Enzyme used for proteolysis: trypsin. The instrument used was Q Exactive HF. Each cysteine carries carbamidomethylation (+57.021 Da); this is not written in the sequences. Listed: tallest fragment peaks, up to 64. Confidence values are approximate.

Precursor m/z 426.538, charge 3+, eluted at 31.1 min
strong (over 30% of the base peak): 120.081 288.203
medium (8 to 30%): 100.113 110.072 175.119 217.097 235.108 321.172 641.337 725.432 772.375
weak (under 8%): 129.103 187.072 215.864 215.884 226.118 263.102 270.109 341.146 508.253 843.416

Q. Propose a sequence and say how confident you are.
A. FDATAMHTDLR
Confidence in the match: firm
Could also be: none found

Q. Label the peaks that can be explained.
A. 120.08 (imm F) | 288.20 (y2) | 110.07 (imm H) | 641.34 (y5) | 175.12 (y1) | 321.17 (y5(2+)) | 235.11 (a2) | 772.38 (y6) | 187.07 (int(DA)) | 263.10 (b2) | 508.25 (y9(2+)) | 843.42 (y7)

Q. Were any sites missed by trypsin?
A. Count: 0.

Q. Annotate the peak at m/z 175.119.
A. Ion y1 is the peak at m/z 175.119: the last residue (R), charge 1+.

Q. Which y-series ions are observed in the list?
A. y1, y2, y5, y6, y7 and y9.